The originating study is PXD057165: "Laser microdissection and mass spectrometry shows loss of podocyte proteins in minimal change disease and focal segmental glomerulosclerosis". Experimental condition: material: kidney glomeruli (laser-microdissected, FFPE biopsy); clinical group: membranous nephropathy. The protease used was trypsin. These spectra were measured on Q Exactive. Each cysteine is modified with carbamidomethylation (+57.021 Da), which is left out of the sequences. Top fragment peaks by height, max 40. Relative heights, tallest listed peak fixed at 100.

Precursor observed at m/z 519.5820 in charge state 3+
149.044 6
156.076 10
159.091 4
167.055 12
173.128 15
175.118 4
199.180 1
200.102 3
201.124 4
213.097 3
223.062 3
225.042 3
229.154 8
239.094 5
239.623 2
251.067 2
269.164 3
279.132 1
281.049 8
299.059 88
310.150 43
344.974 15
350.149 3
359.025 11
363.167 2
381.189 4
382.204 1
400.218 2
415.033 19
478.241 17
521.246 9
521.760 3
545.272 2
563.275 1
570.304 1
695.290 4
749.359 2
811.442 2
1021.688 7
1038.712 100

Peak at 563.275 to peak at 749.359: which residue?
The residue mass of tryptophan (W) is 186.079, which matches the gap of 186.084.

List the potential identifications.
SIAQYWLGCPAPGH (99%)

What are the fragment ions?
156.08 (y(1)); 213.10 (y(2)); 310.15 (y(3)); 381.19 (y(4)); 478.24 (y(5)); 239.62 (y(5)^2); 695.29 (y(7)); 201.12 (b(2)); 400.22 (b(4)); 563.28 (b(5)); 749.36 (b(6)); 382.20 (b(4)-18); 545.27 (b(5)-18); 173.13 (a(2)); 363.17 (internal AQY); 159.09 (immonium W)